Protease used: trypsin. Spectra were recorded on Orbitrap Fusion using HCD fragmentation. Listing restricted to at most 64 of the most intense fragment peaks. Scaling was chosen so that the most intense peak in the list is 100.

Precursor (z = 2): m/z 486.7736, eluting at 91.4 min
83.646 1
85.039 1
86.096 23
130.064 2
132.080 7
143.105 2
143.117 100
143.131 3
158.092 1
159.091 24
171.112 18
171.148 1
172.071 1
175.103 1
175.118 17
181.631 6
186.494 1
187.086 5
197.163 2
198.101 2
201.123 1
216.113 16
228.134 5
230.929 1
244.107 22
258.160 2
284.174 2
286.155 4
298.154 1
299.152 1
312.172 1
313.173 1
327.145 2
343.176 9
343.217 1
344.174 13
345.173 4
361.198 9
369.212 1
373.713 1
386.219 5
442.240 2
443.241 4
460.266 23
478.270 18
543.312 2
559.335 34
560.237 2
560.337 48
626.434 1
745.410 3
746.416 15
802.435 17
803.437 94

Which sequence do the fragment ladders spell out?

The precursor m/z of 486.7736 at charge 2+ translates to a neutral mass of 971.533 Da.

Reading from the C-terminal end, the y series starts at water plus a proton (19.018):
y1 175.118: +156.100 = R
y2 361.198: +186.080 = W
y3 460.266: +99.068 = V
y4 559.335: +99.069 = V
y5 745.410: +186.075 = W
y6 802.435: +57.025 = G
MH+ - last y ion: 170.10 = perhaps A + V, or G + L/I (order unknown)

b series, reading in from the N-terminus, initial value a proton (1.007):
b2 171.112: +170.105 = perhaps A + V, or G + L/I (order unknown)
b3 228.134: +57.022 = G

Result: <gap 170.105>GWVVWR, incomplete where a mass is shown.

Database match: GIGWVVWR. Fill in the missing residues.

170.105: GI, 170.106 by calculation
Whole peptide: calculated 971.534 Da, measured 971.533.

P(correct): 99%
Fragment ions:
86.096  immonium L/I
143.117  a2
158.092  y1-NH3
159.091  immonium W
171.112  b2
175.118  y1
216.113  internal GW-CO
228.134  b3
244.107  internal GW
258.160  internal WV-CO
286.155  internal WV
343.176  internal GWV
344.174  y2-NH3
361.198  y2
443.241  y3-NH3
460.266  y3
559.335  y4
745.410  y5
802.435  y6